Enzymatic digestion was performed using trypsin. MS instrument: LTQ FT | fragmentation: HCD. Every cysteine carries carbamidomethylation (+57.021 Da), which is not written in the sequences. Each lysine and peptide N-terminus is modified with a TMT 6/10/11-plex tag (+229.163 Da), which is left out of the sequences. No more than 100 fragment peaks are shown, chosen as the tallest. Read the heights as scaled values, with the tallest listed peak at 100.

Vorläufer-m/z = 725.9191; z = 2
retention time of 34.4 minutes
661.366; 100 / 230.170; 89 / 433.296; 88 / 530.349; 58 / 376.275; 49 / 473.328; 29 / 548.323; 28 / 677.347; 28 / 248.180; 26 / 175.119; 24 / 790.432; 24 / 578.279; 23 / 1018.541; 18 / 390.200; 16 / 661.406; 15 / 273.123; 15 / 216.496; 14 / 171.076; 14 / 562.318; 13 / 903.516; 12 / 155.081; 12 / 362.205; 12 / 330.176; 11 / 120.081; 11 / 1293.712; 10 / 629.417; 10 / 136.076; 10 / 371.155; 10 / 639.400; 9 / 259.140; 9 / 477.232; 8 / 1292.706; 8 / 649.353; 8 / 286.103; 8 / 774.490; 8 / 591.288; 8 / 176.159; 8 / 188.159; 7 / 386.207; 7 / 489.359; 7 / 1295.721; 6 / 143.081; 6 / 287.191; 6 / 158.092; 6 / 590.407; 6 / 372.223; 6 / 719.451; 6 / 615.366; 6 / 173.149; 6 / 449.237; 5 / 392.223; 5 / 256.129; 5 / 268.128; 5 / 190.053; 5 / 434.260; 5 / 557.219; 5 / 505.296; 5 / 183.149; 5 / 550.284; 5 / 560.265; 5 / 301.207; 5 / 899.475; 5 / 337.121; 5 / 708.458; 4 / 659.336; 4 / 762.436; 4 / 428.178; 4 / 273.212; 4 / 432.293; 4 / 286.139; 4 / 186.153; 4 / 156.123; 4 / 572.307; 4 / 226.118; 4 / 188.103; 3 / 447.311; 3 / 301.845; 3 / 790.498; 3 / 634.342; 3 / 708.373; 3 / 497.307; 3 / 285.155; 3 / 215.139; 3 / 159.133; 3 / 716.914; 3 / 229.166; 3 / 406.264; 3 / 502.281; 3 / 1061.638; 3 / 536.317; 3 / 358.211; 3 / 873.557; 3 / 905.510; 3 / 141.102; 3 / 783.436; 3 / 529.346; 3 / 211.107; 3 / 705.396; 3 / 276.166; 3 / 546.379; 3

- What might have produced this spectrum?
  CSTVILN(deam)GK [0.99]

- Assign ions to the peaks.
  230.170 [cleaved tag]; 433.296 [y2]; 376.275 [y1]; 548.323 [y3]; 677.347 [b4]; 790.432 [b5]; 578.279 [b3]; 1018.541 [b7]; 390.200 [b1]; 661.406 [y4]; 903.516 [b6]; 362.205 [a1]; 477.232 [b2]; 649.353 [a4]; 774.490 [y5]; 449.237 [a2]; 550.284 [a3]; 560.265 [b3-18]; 659.336 [b4-18]; 762.436 [a5]; 286.139 [internal-LN(deam)G]; 716.914 [prec-18^2]; 1061.638 [y8]; 873.557 [y6]

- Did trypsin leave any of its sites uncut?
  No missed cleavages.

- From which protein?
  Sodium/potassium-transporting ATPase subunit alpha (A0A386IQA3), residues 527 to 535.

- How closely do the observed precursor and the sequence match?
  Calculated m/z: 725.9206; error: -2.1 ppm.

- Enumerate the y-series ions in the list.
  y1, y2, y3, y4, y5, y6 and y8.